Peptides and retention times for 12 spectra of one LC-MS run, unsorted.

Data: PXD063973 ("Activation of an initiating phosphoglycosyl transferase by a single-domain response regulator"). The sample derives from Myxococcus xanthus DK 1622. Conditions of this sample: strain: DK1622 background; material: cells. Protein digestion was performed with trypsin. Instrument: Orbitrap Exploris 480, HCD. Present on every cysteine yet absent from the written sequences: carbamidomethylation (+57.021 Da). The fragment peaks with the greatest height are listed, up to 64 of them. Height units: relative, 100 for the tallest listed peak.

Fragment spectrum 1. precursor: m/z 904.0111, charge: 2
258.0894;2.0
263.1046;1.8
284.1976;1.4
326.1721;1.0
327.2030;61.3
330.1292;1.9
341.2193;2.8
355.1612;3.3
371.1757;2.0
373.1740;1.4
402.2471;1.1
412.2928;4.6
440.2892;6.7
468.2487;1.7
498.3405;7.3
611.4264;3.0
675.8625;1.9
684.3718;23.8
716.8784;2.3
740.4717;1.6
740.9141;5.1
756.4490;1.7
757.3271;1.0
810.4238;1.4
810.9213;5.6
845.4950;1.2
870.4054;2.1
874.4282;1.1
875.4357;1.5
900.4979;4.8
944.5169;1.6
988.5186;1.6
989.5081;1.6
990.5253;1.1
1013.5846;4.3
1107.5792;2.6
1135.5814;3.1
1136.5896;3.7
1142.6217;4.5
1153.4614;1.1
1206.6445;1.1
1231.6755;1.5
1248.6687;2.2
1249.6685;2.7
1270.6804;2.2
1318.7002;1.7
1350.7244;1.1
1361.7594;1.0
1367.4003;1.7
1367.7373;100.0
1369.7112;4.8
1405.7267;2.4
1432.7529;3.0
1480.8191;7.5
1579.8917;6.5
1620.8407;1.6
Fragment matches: 498.3405 y4; 611.4264 y5 +L; 740.4717 y6 +E; 900.4979 y7 +C; 1013.5846 y8 +L; 1142.6217 y9 +E; 1270.6804 y10 +Q; 1367.7373 y11 +P; 684.3718 y11^2; 1480.8191 y12 +I; 740.9141 y12^2; 1579.8917 y13 +V; 327.2030 b3 +VQV; 440.2892 b4 +I; 675.8625 y11-NH3^2; 412.2928 a4; 341.2193 QVI internal; 355.1612 PQE internal; 468.2487 IPQE internal
Peptide matches:
1. VQVIPQELCELPLLR	confident
Elution time: 38.3 minutes

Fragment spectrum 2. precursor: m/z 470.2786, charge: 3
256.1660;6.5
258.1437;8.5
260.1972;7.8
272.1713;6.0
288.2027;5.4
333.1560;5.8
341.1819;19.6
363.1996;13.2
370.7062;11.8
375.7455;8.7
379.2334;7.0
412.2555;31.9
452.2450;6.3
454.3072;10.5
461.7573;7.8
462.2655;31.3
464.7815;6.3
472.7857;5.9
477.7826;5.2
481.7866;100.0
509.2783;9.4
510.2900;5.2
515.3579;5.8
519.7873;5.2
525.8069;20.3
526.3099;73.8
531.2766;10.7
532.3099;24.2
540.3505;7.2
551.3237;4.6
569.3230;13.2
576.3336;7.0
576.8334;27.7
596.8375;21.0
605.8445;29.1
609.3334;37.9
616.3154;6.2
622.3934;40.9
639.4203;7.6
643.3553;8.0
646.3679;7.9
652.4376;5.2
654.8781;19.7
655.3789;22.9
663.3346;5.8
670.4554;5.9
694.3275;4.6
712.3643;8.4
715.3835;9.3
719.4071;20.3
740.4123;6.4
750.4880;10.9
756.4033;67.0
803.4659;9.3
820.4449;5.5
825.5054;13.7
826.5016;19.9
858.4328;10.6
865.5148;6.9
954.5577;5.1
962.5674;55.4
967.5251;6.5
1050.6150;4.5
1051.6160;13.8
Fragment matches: 454.3072 y4; 622.3934 y6 +PA; 750.4880 y7 +K; 375.7455 y7^2; 865.5148 y8 +D; 962.5674 y9 +P; 481.7866 y9^2; 532.3099 y10^2 +T; 605.8445 y11^2 +F; 655.3789 y12^2 +V; 472.7857 y9-H2O^2; 596.8375 y11-H2O^2; 646.3679 y12-H2O^2; 341.1819 PDK internal; 379.2334 PAPL internal
Peptide matches:
1. VVFTPDKPAPLPK	confident
Elution time: 20.5 minutes

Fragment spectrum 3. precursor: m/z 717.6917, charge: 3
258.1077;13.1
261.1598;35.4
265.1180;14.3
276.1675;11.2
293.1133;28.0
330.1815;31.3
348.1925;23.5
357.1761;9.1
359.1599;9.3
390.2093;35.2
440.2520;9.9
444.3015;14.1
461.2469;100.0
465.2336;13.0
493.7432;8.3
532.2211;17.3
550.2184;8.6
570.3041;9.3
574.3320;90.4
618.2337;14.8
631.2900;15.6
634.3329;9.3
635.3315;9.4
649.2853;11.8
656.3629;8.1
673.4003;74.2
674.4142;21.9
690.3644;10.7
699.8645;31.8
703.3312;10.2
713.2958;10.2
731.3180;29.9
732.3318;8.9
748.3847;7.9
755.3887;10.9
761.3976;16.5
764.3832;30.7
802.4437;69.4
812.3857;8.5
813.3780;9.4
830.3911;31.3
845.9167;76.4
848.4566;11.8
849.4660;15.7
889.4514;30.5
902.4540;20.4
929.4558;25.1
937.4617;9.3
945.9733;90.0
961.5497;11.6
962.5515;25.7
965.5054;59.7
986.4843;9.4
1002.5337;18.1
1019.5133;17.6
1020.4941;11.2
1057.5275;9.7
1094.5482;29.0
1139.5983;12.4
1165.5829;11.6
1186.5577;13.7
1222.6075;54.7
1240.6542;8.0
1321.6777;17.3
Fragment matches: 276.1675 y2 +TR; 390.2093 y3 +N; 461.2469 y4 +A; 574.3320 y5 +L; 673.4003 y6 +V; 802.4437 y7 +E; 965.5054 y8 +Y; 1094.5482 y9 +E; 1165.5829 y10 +A; 1222.6075 y11 +G; 1321.6777 y12 +V; 889.4514 y16^2; 618.2337 b6; 731.3180 b7 +I; 830.3911 b8 +V; 929.4558 b9 +V; 986.4843 b10 +G; 1057.5275 b11 +A; 1186.5577 b12 +E; 812.3857 b8-H2O; 703.3312 a7; 258.1077 GAE internal; 265.1180 EY-CO internal; 293.1133 EY internal; 357.1761 VGAE internal
Peptide matches:
1. AQSSDEIVVGAEYEVLANTR	confident
Elution time: 31.8 minutes

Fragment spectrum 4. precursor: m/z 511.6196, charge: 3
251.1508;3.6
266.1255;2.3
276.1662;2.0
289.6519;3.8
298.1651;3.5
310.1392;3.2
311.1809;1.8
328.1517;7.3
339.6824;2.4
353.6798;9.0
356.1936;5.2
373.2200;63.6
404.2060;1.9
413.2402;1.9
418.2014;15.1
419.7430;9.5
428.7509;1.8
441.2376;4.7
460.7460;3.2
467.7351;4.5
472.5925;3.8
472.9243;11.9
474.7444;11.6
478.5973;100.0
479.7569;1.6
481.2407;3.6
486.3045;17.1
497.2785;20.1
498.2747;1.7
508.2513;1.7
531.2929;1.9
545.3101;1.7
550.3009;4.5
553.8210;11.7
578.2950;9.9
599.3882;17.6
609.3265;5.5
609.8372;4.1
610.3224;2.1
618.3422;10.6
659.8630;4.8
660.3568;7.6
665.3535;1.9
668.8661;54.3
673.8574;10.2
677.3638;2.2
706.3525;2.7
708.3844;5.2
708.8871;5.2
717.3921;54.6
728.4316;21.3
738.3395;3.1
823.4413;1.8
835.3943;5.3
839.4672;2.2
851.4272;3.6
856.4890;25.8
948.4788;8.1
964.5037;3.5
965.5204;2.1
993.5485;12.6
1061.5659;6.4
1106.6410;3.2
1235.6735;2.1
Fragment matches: 276.1662 y2 +TR; 373.2200 y3 +P; 486.3045 y4 +I; 599.3882 y5 +L; 728.4316 y6 +E; 856.4890 y7 +Q; 428.7509 y7^2; 993.5485 y8 +H; 497.2785 y8^2; 1106.6410 y9 +L; 553.8210 y9^2; 1235.6735 y10 +E; 618.3422 y10^2; 668.8661 y11^2 +T; 717.3921 y12^2 +P; 478.5973 y12^3; 677.3638 b6; 467.7351 b8^2 +QE; 356.1936 y3-NH3; 839.4672 y7-NH3; 419.7430 y7-H2O^2; 545.3101 y9-NH3^2; 659.8630 y11-H2O^2; 660.3568 y11-NH3^2; 708.3844 y12-H2O^2; 251.1508 LH internal; 266.1255 HQ internal; 310.1392 PTE-H2O internal; 328.1517 PTE internal; 441.2376 PTEL internal; 481.2407 TELH internal; 508.2513 ELHQ internal; 578.2950 PTELH internal; 706.3525 PTELHQ internal; 708.8871 y12-H2O^2 isotope
Peptide matches:
1. VPTELHQELIPTR	confident
Elution time: 20.9 minutes

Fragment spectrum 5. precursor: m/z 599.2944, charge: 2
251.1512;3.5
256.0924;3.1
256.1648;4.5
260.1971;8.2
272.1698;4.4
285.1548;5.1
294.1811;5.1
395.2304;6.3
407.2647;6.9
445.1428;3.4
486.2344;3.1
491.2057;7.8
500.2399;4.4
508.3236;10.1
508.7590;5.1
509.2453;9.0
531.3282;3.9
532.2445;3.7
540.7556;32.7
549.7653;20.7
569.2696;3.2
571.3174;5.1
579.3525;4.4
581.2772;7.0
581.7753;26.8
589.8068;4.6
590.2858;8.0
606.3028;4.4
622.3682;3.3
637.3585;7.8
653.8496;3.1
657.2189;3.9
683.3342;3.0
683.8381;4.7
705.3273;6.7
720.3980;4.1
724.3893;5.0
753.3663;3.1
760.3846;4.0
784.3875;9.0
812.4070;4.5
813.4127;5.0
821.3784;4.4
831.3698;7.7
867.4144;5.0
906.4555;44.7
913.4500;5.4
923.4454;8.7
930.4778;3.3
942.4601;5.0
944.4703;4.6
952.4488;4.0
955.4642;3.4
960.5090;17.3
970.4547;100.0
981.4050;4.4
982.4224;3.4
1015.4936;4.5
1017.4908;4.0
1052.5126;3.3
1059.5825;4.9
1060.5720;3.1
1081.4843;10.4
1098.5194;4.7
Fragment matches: 260.1971 y2 +LK; 407.2647 y3 +F; 637.3585 y5 +ET; 784.3875 y6 +M[Oxidation]; 913.4500 y7 +E; 970.4547 y8 +G; 1098.5194 y9 +Q; 549.7653 y9^2; 285.1548 b3 +VQG; 720.3980 y6-CH4SO; 906.4555 y8-CH4SO; 952.4488 y8-H2O; 1081.4843 y9-NH3; 540.7556 y9-H2O^2; 590.2858 p-H2O^2
Peptide matches:
1. VQGEM[Oxidation]ETFLK	confident
Elution time: 18.4 minutes

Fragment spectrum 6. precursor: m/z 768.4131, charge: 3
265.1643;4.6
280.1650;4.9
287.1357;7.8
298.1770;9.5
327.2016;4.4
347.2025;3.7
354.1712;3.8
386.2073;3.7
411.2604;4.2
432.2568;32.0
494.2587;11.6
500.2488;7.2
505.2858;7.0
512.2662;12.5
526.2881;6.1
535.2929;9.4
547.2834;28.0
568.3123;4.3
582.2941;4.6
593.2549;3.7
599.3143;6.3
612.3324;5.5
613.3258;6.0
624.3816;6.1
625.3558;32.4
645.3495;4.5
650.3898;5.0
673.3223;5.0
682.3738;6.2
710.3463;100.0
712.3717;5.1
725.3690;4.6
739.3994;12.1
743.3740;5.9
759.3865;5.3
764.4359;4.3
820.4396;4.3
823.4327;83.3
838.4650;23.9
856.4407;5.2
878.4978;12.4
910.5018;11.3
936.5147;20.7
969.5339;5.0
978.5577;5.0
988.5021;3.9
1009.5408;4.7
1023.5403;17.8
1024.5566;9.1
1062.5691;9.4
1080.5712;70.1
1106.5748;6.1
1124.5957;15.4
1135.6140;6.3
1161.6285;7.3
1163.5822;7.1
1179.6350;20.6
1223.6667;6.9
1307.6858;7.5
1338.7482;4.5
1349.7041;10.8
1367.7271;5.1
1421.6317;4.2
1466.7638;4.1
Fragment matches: 432.2568 y4; 547.2834 y5 +D; 710.3463 y6 +Y; 823.4327 y7 +L; 936.5147 y8 +I; 1023.5403 y9 +S; 1080.5712 y10 +G; 1179.6350 y11 +V; 1307.6858 y12 +Q; 512.2662 b5; 625.3558 b6 +L; 682.3738 b7 +G; 739.3994 b8 +G; 838.4650 b9 +V; 1124.5957 b12 +SAQ; 1223.6667 b13 +V; 1367.7271 b15 +GS; 1062.5691 y10-H2O; 1161.6285 y11-H2O; 645.3495 y12-H2O^2; 494.2587 b5-H2O; 1106.5748 b12-H2O; 1349.7041 b15-H2O; 280.1650 PSL-H2O internal; 287.1357 SAQ internal; 298.1770 PSL internal; 327.2016 LGGV internal; 411.2604 PSLL internal
Peptide matches:
1. VDPSLLGGVSAQVGSILYDGSIR	confident
Elution time: 40.4 minutes

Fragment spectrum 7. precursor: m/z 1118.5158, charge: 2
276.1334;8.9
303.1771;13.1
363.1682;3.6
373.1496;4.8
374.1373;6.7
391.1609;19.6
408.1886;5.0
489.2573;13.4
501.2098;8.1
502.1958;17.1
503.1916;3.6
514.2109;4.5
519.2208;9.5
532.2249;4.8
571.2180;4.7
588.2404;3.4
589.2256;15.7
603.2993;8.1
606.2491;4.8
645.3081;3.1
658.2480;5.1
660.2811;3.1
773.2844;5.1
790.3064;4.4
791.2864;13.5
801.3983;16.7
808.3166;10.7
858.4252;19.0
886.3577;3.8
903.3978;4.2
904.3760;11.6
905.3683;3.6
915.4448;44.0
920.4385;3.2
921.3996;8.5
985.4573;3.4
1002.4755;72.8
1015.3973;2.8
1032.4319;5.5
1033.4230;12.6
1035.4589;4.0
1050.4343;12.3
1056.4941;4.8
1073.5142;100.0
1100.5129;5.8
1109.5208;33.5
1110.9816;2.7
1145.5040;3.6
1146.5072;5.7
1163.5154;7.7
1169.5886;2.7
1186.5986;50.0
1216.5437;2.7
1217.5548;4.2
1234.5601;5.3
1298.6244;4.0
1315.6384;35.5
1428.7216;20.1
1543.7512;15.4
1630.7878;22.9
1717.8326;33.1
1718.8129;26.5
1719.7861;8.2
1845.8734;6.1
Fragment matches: 303.1771 y2 +QR; 489.2573 y3 +W; 603.2993 y4 +N; 801.3983 y6 +PT; 858.4252 y7 +G; 915.4448 y8 +G; 1002.4755 y9 +S; 1073.5142 y10 +A; 1186.5986 y11 +I; 1315.6384 y12 +E; 1428.7216 y13 +L; 1543.7512 y14 +D; 1630.7878 y15 +S; 1717.8326 y16 +S; 1845.8734 y17 +Q; 391.1609 b3 +QDF; 519.2208 b4 +Q; 606.2491 b5 +S; 808.3166 b7 +SD; 921.3996 b8 +L; 1050.4343 b9 +E; 1163.5154 b10 +I; 1234.5601 b11 +A; 985.4573 y9-NH3; 1056.4941 y10-NH3; 1298.6244 y12-NH3; 373.1496 b3-H2O; 374.1373 b3-NH3; 501.2098 b4-H2O; 502.1958 b4-NH3; 588.2404 b5-H2O; 589.2256 b5-NH3; 790.3064 b7-H2O; 791.2864 b7-NH3; 904.3760 b8-NH3; 1032.4319 b9-H2O; 1033.4230 b9-NH3; 1145.5040 b10-H2O; 1146.5072 b10-NH3; 1216.5437 b11-H2O; 363.1682 a3; 1109.5208 p-H2O^2; 276.1334 FQ internal
Peptide matches:
1. QDFQSSDLEIASGGPTNWQR	confident
Elution time: 26.6 minutes

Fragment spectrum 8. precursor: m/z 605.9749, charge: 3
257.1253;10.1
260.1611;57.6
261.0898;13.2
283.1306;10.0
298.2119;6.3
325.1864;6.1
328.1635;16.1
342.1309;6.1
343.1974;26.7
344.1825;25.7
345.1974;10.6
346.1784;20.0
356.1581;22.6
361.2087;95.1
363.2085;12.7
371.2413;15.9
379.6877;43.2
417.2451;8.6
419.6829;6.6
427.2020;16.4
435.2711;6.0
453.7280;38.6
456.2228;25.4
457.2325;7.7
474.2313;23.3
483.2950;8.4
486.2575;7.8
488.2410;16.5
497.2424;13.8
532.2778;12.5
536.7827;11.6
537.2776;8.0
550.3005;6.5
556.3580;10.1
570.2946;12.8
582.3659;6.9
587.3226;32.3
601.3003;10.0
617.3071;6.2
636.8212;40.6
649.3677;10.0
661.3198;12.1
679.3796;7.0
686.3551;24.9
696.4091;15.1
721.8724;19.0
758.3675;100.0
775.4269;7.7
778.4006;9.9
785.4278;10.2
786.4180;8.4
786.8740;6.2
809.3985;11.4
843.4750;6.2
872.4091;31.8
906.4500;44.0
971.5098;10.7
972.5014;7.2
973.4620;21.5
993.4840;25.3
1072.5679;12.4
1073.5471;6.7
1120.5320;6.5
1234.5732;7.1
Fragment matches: 371.2413 y3 +PVR; 556.3580 y5 +GK; 785.4278 y7 +DN; 971.5098 y8 +W; 486.2575 y8^2; 1072.5679 y9 +T; 536.7827 y9^2; 601.3003 y10^2 +E; 636.8212 y11^2 +A; 686.3551 y12^2 +V; 721.8724 y13^2 +A; 261.0898 b2 +EM; 356.1581 b3-H2O; 427.2020 b4-H2O; 346.1784 a3
Peptide matches:
1. EMLAVAETWDNGKPVR	confident
Another precursor seems to contribute: LLAGGAVNFTNPEDAQAK (3+), giving 298.2119 b3; 417.2451 y4; 483.2950 b6; 582.3659 b7; 661.3198 y6; 696.4091 b8; 758.3675 y7; 843.4750 b9; 872.4091 y8; 973.4620 y9; 1120.5320 y10; 1234.5732 y11
Elution time: 24.7 minutes

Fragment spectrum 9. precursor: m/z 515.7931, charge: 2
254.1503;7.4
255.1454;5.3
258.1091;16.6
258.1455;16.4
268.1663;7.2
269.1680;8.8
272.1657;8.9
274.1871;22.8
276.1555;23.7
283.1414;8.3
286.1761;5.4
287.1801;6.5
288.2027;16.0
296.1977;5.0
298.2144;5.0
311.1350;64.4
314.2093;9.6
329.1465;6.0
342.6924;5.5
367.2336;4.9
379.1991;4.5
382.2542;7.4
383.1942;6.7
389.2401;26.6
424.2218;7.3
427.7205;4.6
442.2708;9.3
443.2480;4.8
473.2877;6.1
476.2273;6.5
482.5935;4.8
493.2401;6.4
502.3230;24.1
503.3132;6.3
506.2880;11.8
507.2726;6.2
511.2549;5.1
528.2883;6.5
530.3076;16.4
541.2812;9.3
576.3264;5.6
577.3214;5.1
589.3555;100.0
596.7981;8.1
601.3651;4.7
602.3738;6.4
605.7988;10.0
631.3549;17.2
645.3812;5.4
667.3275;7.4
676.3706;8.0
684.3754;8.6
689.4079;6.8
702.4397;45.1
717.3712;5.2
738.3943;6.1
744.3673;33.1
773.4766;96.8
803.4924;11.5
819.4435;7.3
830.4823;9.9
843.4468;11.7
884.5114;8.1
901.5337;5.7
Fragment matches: 276.1555 y2 +EK; 389.2401 y3 +L; 502.3230 y4 +L; 589.3555 y5 +S; 702.4397 y6 +L; 773.4766 y7 +A; 901.5337 y8 +Q; 258.1091 b2 +EQ; 329.1465 b3 +A; 258.1455 y2-H2O; 286.1761 y5-H2O^2; 884.5114 y8-NH3; 442.2708 y8-H2O^2; 311.1350 b3-H2O; 424.2218 b4-H2O; 511.2549 b5-H2O; 296.1977 LSL-H2O internal; 314.2093 LSL internal; 443.2480 SLLE internal
Peptide matches:
1. EQALSLLEK	confident
Elution time: 23.9 minutes

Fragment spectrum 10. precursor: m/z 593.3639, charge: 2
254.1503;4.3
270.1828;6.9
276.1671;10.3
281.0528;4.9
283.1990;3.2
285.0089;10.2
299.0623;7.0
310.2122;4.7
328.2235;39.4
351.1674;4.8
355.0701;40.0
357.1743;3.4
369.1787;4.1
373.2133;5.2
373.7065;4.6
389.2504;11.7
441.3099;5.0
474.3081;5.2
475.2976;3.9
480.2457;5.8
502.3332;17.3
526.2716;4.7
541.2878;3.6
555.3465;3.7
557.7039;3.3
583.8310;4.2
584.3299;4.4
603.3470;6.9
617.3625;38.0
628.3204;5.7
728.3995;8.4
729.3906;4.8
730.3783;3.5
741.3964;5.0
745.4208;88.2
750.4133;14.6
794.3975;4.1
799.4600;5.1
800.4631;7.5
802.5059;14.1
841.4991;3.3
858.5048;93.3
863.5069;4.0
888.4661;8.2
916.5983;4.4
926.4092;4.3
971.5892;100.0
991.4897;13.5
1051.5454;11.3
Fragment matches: 276.1671 y2 +TR; 389.2504 y3 +L; 502.3332 y4 +I; 617.3625 y5 +D; 745.4208 y6 +Q; 373.2133 y6^2; 858.5048 y7 +L; 971.5892 y8 +L; 328.2235 b3 +TLL; 441.3099 b4 +L; 728.3995 y6-NH3; 310.2122 b3-H2O; 357.1743 LQD internal
Peptide matches:
1. TLLLQDILTR	confident
Another precursor seems to contribute: EGLSVLQYFISTHGAR (3+), giving 541.2878 y5; 628.3204 y6; 741.3964 y7; 888.4661 y8
Elution time: 36.2 minutes

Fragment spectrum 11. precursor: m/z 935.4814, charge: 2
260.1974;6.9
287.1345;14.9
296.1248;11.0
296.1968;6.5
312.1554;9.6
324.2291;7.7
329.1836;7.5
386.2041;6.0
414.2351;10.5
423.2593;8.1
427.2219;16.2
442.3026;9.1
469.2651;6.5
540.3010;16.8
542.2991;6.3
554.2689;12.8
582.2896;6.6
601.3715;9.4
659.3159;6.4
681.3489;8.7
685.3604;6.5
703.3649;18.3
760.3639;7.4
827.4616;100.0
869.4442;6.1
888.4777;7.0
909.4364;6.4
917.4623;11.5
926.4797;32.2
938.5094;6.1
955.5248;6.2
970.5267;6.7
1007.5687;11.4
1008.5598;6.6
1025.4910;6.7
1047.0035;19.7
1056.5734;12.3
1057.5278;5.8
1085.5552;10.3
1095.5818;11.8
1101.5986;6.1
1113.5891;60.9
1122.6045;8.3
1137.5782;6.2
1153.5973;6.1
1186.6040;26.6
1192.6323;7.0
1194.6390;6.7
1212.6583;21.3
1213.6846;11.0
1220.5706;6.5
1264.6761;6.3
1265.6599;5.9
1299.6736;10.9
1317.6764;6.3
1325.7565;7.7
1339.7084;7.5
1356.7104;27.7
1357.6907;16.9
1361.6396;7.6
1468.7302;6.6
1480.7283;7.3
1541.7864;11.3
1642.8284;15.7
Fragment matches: 260.1974 y2 +LK; 423.2593 y3 +Y; 970.5267 y8; 1085.5552 y9 +D; 1186.6040 y10 +T; 1299.6736 y11 +L; 1356.7104 y12 +G; 1541.7864 y14 +GQ; 1642.8284 y15 +T; 329.1836 b3 +QVT; 386.2041 b4 +G; 312.1554 b3-NH3; 926.4797 p-H2O^2; 287.1345 TGQ internal
Peptide matches:
1. QVTGQGLTDTDFLAYLK	confident
Another precursor seems to contribute: DTPILYLQNTTGYLVGTQPEQGGIVK (3+), giving 427.2219 b4; 540.3010 b5; 601.3715 y6; 703.3649 b6; 827.4616 y8; 955.5248 y9; 1056.5734 y10; 1113.5891 y11; 1212.6583 y12; 1317.6764 b12; 1480.7283 b13
Elution time: 36.2 minutes

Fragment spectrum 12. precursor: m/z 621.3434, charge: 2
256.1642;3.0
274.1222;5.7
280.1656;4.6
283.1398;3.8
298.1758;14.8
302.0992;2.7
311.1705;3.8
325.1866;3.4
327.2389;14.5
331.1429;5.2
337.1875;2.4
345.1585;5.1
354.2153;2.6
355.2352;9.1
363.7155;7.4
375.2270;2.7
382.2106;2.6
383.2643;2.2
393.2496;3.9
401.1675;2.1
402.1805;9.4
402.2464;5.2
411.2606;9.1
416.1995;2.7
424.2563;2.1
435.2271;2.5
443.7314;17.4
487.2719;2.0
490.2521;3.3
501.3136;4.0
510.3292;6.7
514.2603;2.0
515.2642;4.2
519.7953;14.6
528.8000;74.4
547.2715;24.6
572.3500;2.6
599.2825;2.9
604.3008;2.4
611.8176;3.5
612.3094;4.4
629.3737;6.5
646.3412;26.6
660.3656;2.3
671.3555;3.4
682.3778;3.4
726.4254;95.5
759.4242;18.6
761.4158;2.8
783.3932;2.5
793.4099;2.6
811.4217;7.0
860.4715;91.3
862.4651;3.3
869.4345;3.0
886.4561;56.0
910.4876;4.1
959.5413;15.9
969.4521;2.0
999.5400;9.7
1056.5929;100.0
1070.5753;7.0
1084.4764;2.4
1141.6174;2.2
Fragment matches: 375.2270 y3 +EVK; 490.2521 y4 +D; 547.2715 y5 +G; 646.3412 y6 +V; 759.4242 y7 +L; 860.4715 y8 +T; 959.5413 y9 +V; 1056.5929 y10 +P; 528.8000 y10^2; 283.1398 b3 +GQP; 382.2106 b4 +V; 519.7953 y10-H2O^2; 354.2153 a4; 280.1656 PVT-H2O internal; 298.1758 PVT internal; 302.0992 GDE internal; 325.1866 QPV internal; 401.1675 VGDE internal; 411.2606 PVTL internal; 510.3292 PVTLV internal
Peptide matches:
1. GQPVTLVGDEVK	confident
Another precursor seems to contribute: VAAICPGAVGAVR (2+), giving 355.2352 b4; 402.2464 y4; 501.3136 y5; 515.2642 b5; 572.3500 y6; 629.3737 y7; 726.4254 y8; 886.4561 y9; 999.5400 y10; 1070.5753 y11; 1141.6174 y12
Elution time: 20.6 minutes